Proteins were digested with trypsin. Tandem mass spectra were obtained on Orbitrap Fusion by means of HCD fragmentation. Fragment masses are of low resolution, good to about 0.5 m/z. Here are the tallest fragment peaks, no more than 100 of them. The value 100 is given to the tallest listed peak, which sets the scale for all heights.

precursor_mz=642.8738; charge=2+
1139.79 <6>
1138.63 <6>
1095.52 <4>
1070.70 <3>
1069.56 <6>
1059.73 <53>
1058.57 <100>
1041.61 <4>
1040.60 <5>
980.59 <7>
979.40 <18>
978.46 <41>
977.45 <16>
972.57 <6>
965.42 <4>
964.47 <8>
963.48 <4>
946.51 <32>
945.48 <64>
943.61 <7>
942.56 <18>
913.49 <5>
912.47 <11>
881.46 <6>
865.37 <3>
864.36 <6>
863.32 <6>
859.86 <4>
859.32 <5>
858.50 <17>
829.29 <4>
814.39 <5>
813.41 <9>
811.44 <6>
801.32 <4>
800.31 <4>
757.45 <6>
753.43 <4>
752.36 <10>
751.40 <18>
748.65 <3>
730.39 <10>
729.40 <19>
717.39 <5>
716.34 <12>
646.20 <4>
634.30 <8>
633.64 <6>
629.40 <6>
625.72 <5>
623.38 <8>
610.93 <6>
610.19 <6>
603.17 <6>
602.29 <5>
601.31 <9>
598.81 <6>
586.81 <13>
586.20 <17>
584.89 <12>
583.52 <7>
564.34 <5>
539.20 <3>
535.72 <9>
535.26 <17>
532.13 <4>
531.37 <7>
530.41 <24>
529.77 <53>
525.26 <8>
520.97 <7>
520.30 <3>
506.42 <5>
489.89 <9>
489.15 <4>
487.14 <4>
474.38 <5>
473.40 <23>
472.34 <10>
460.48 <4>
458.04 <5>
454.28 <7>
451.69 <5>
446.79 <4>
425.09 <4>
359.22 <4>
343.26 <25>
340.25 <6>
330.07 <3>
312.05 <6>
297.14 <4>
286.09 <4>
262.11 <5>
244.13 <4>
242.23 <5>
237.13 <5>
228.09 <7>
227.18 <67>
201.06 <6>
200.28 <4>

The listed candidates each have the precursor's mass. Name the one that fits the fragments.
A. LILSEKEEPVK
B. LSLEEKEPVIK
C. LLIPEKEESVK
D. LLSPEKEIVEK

(A)

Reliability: 0.99
Peak identities: y3 = 343.26 | y4 = 472.34 | y5 = 601.31 | y6 = 729.40 | y7 = 858.50 | y8 = 945.48 | y8^2 = 473.40 | y9 = 1058.57 | y9^2 = 529.77 | y10^2 = 586.81 | b2 = 227.18 | b3 = 340.25 | b7 = 813.41 | b8 = 942.56 | b10 = 1138.63 | y4-H2O = 454.28 | y9-H2O = 1040.60 | y6+i = 730.39 | b7+i = 814.39 | y7+i = 859.32 | b8+i = 943.61 | y8+i = 946.51 | y9+i = 1059.73